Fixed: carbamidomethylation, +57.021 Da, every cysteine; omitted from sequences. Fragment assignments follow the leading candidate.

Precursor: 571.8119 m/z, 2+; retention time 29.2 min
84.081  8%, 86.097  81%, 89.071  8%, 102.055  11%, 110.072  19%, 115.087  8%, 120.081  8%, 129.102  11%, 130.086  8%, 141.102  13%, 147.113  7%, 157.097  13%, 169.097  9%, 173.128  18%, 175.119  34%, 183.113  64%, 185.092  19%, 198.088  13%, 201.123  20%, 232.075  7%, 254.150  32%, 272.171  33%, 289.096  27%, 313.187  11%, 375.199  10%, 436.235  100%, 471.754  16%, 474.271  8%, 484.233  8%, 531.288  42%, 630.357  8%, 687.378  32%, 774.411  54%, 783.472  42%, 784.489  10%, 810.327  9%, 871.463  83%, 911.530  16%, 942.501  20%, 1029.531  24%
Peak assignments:
mz,ion
175.12,y1 +R
375.20,y3 +AE
474.27,y4 +V
531.29,y5 +G
630.36,y6 +V
687.38,y7 +G
774.41,y8 +S
871.46,y9 +P
436.24,y9^2+
942.50,y10 +A
471.75,y10^2+
1029.53,y11 +S
201.12,b2 +IS
183.11,b2-18
254.15,b3-18
173.13,a2
129.10,int(GV-28)
141.10,int(AP-28)
157.10,int(GV)
169.10,int(AP)
185.09,int(PS)
313.19,int(GVGV)
86.10,immonium L/I
102.06,immonium E
Candidate: ISAPSGVGVAER (confident, 99%)
Mods: none | Elemental formula: C48H83N15O17 | Precursor error: +0.1 ppm | Precursor neutral mass: 1141.609 Da | Residues whose order the peaks leave open: A10-E11

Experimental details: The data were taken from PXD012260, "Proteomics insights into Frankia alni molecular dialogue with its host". The sample was prepared from Frankia alni ACN14a. The sample: strain: ACN14a. Enzyme: trypsin. The mass spectrometer used for acquisition was Q Exactive.